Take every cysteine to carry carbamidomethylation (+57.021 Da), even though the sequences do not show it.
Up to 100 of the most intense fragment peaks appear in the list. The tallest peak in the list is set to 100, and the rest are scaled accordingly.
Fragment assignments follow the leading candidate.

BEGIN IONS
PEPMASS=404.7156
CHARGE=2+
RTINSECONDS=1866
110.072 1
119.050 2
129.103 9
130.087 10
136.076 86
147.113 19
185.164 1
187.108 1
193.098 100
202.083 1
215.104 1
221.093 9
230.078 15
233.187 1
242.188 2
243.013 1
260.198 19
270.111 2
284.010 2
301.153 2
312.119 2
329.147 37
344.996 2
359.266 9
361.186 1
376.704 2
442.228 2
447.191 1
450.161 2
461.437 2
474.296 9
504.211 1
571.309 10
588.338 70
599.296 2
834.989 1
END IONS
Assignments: 147.113 -> y1 +K | 260.198 -> y2 +I | 359.266 -> y3 +V | 474.296 -> y4 +D | 588.338 -> y5 +N | 221.093 -> b2 +GY | 450.161 -> b4 +ND | 129.103 -> y1-H2O | 130.087 -> y1-NH3 | 242.188 -> y2-H2O | 571.309 -> y5-NH3 | 193.098 -> a2 | 187.108 -> int DV-CO | 202.083 -> int ND-CO | 215.104 -> int DV | 230.078 -> int ND | 329.147 -> int NDV | 442.228 -> int NDVI | 136.076 -> Imm-Y
Putative peptide: GYNDVIK
Confidence: secure
Molecular formula: C36H57N9O12 | Mass error: +4.9 ppm | Bonds covered: 5 of 6 | Protein: Ankyrin repeat domain-containing protein 29 (ANKRD29, Q8N6D5) | Protein positions: 222-228 | Order not fixed by the main ion series: G1-Y2

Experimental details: Biological source: Homo sapiens. Digest: trypsin. Spectra were acquired by HCD fragmentation.